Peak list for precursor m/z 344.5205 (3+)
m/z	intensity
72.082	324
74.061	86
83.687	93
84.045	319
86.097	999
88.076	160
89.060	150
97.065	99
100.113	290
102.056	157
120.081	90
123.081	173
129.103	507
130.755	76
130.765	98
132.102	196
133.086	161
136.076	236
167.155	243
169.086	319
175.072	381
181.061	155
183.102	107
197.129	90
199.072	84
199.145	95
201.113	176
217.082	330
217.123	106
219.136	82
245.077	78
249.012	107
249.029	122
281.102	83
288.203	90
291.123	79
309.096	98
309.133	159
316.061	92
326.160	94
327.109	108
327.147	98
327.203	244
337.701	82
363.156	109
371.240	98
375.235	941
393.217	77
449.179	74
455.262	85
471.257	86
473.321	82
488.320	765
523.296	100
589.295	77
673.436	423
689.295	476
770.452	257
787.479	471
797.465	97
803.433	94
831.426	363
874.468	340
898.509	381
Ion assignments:
y(1)+ +L 132.102
y(2)+ +R 288.203
y(3)+ +S 375.235
y(4)+ +I 488.320
y(6)+ +GK 673.436
y(7)+ +N 787.479
b(2)+ +DE 245.077
y(7)-NH3+ 770.452
y(8)-H2O+ 898.509
a(2)+ 217.082
imm E-H2O 84.045
imm L/I 86.097
imm E 102.056
Candidate sequences: {"DENGKISRL": "very strong"}
Chemical formula: C42H74N14O16
Intensity explained: 41%
Bond coverage: 6 of 8
Taxon: Homo sapiens
Precursor neutral mass: 1030.540 Da

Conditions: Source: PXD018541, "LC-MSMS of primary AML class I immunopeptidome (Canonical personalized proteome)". Source species: Homo sapiens. The study sought tumor-specific antigens for an anti-leukemia vaccine by deep profiling of MHC class I-presented peptides from primary acute myeloid leukemia samples of 19 patients. Immunopeptidomes were searched against personalized canonical proteomes derived from each patient's RNA sequencing. One patient sample was expanded as a xenograft tumor in immunodeficient mice. Recorded for this sample: material: xenograft tumor from NSG mouse; clinical group: acute myeloid leukemia; extract: MHC class I peptides. Protease digestion: not performed. Tandem mass spectra were obtained on Q Exactive HF.